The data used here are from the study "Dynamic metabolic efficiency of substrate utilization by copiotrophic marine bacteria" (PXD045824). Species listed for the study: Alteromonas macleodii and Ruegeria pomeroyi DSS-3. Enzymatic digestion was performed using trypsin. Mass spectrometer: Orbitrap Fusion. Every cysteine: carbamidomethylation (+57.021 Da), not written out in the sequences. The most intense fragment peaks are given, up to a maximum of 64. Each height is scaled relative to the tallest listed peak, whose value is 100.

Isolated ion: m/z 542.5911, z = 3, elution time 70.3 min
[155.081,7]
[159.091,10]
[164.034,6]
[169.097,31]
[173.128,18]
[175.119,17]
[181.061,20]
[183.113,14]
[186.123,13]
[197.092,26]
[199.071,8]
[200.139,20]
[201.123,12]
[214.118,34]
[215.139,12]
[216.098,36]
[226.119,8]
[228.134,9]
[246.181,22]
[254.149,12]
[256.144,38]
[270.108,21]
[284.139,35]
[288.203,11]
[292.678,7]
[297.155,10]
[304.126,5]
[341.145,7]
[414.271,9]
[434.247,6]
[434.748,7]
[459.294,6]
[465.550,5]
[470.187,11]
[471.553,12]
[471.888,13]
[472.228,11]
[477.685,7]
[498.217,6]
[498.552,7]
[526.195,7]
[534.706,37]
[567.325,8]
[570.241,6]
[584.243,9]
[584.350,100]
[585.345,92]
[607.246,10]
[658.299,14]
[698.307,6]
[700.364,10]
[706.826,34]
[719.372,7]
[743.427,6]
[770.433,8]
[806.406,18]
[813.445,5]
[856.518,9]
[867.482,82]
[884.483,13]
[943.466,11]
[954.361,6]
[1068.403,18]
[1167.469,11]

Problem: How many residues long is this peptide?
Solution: 15 amino acid residues.

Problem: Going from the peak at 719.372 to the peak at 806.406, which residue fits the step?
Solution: Difference 87.034, in line with serine (S) (residue mass 87.032).

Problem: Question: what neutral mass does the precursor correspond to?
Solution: A neutral mass of 1624.751 Da follows from (m/z − 1.00728) × 3.

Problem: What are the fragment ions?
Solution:
  173.13 y3(2+)
  186.12 a2
  197.09 b2-17
  214.12 b2
  246.18 y2
  270.11 int PGD
  341.15 int PGDA
  459.29 y4
  470.19 int PGDAE
  471.55 y13(3+)
  471.89 y13(3+) iso1
  584.24 b11(2+)
  607.25 int PGDAEH
  658.30 y12(2+)
  698.31 y13-17(2+)
  706.83 y13(2+)
  719.37 y6
  806.41 y7
  943.47 y8
  1167.47 b11

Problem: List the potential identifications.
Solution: VNPGDAEHSMENVVK, almost certain